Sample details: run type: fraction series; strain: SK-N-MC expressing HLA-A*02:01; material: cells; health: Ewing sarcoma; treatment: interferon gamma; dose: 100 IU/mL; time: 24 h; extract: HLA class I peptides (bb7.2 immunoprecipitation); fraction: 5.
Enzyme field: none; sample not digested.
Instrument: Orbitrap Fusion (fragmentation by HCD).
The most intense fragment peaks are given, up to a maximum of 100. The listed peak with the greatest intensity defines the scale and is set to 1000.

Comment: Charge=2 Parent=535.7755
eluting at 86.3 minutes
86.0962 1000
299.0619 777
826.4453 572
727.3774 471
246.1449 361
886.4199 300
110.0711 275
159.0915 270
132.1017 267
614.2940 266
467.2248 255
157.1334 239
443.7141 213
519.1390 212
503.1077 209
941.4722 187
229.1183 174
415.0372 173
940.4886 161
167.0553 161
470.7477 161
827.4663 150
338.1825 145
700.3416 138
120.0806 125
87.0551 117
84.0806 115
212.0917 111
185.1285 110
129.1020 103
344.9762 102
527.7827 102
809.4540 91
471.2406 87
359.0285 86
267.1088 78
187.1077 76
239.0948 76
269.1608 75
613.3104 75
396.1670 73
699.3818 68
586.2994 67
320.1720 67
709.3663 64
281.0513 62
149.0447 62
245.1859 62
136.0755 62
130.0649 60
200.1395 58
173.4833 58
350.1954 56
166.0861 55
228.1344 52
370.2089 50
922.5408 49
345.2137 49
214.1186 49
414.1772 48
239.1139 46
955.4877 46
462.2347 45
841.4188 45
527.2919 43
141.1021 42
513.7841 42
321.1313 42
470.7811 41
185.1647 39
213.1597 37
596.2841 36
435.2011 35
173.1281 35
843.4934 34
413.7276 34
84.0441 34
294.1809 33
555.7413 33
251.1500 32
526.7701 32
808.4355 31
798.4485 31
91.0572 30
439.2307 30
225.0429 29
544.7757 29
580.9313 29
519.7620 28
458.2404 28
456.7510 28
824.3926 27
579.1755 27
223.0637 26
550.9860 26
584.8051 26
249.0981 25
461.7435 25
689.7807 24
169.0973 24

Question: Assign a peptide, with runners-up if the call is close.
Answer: AIWSGWTHL, probability 0.99

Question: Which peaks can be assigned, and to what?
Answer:
- 132.1017: y1
- 269.1608: y2
- 370.2089: y3
- 613.3104: y5
- 700.3416: y6
- 886.4199: y7
- 443.7141: y7²⁺
- 185.1285: b2
- 458.2404: b4
- 251.1500: y2-H2O
- 157.1334: a2
- 526.7701: precursor-H2O²⁺
- 86.0962: Imm-L/I
- 110.0711: Imm-H
- 159.0915: Imm-W

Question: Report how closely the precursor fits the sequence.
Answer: The deviation from the calculated m/z of 535.7745 is +1.8 ppm.

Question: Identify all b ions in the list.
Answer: b2 and b4.